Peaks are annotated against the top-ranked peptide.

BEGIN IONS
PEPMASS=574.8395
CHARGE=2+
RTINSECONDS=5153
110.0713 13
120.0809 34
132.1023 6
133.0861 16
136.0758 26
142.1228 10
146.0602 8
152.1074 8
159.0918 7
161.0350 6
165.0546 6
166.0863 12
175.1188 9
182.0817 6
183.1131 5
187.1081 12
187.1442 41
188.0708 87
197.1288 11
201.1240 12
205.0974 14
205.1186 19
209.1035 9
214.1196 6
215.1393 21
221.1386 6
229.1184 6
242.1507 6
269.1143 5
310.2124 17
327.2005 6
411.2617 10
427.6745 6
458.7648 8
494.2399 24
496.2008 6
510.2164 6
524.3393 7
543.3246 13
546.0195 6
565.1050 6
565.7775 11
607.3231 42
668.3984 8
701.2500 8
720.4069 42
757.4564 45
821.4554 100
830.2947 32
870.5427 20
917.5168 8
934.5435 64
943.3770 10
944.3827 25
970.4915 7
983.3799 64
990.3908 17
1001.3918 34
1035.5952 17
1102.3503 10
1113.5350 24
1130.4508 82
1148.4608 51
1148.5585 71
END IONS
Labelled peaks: 821.4554 (y7) | 934.5435 (y8) | 757.4564 (y7-CH4SO) | 720.4069 (y6) | 607.3231 (y5) | 187.1442 (a2) | 494.2399 (y4) | 215.1393 (b2) | 870.5427 (y8-CH4SO) | 1035.5952 (y9) | 310.2124 (b3-H2O) | 543.3246 (y5-CH4SO) | 197.1288 (b2-H2O) | 411.2617 (b4-H2O) | 175.1188 (y1) | 458.7648 (y8-H2O²⁺) | 917.5168 (y8-NH3) | 524.3393 (b5-H2O)
Ranking:
  LTITLLM(ox)TAR: 99%
Modifications: oxidation on M7; Molecular formula: C50H93N13O15S; Calculated mass: 1147.6635 Da; Precursor mass error: +0.8 ppm; Bond coverage: 7 of 9; Organism: Homo sapiens; Observed mass: 1147.664 Da; Order taken from the database: M7-A9

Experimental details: The biological material was derived from Homo sapiens. Was there a digestion step? No, the peptides were measured without protease treatment. The experiment used Orbitrap Ascend as its mass spectrometer.